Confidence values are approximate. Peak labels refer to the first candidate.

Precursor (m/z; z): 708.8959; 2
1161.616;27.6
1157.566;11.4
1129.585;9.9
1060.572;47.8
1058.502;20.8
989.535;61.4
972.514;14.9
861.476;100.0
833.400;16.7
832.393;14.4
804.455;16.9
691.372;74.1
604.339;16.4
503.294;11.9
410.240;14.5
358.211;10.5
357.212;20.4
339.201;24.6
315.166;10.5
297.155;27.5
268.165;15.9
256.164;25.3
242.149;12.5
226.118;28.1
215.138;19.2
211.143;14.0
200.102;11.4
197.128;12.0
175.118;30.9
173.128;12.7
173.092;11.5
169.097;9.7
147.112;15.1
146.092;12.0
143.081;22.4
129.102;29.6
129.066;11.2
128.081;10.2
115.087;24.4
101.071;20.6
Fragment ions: 175.118 [y1]; 503.294 [y4]; 604.339 [y5]; 691.372 [y6]; 804.455 [y7]; 861.476 [y8]; 989.535 [y9]; 1060.572 [y10]; 1161.616 [y11]; 143.081 [b2]; 256.164 [b3]; 357.212 [b4]; 1129.585 [b12]; 972.514 [y9-NH3]; 339.201 [b4-H2O]; 410.240 [b5-H2O]; 115.087 [a2]; 173.092 [internal TA]; 197.128 [internal LT-H2O]; 200.102 [internal AQ]; 215.138 [internal LT]; 242.149 [internal QL]; 101.071 [Q immonium]
Interpretation: AALTAQGISTSQLR [secure]
Modifications: none
Formula: C59H105N19O21
Matched intensity: 70%
Bonds covered: 11 of 13
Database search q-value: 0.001
Source protein: Lipocalin/cytosolic fatty-acid binding domain-containing protein (PCOR1329_LOCUS30970, A0ABN9SMX4)
Protein positions: 225-238
Precursor neutral mass: 1415.777 Da

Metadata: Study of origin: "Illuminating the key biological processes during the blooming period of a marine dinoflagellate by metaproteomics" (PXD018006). Origin (species): Prorocentrum donghaiense. Sample details: material: cells (field phytoplankton); setting: coastal sea, dinoflagellate bloom area; extract: tryptic peptides, high-pH reversed-phase fraction. enzyme=trypsin. The peptide ions were fragmented by HCD; the mass spectrometer was Q Exactive HF.